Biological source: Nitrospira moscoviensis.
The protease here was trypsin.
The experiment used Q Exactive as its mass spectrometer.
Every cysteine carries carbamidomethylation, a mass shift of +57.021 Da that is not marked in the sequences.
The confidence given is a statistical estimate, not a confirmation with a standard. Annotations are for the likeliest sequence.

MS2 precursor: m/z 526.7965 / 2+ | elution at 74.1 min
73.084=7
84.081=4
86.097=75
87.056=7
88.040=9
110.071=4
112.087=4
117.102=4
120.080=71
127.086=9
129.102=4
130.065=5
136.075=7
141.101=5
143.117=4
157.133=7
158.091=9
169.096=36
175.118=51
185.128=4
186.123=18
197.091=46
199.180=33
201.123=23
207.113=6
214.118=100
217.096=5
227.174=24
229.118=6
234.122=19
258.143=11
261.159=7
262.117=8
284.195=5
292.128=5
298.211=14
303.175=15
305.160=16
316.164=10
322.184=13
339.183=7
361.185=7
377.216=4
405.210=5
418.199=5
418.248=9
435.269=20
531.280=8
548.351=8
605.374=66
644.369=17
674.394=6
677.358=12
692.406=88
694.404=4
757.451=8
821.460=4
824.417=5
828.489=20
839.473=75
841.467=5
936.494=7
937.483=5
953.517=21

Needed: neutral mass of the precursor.
Multiplying (m/z − 1.00728) by 2 gives a neutral mass of 1051.578 Da.

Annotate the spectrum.
175.118 = y1 | 322.184 = y2 | 435.269 = y3 | 548.351 = y4 | 605.374 = y5 | 692.406 = y6 | 839.473 = y7 | 953.517 = y8 | 214.118 = b2 | 361.185 = b3 | 158.091 = y1-NH3 | 305.160 = y2-NH3 | 674.394 = y6-H2O | 821.460 = y7-H2O | 936.494 = y8-NH3 | 197.091 = b2-NH3 | 186.123 = a2 | 199.180 = internal IL-CO | 227.174 = internal IL | 234.122 = internal NF-CO | 258.143 = internal SGI | 261.159 = internal LF | 262.117 = internal NF | 284.195 = internal GIL | 292.128 = internal FSG | 405.210 = internal FSGI | 86.097 = imm L/I | 87.056 = imm N | 112.087 = imm R-NH3 | 120.080 = imm F

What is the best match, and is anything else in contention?
- VNFSGILFR - 99%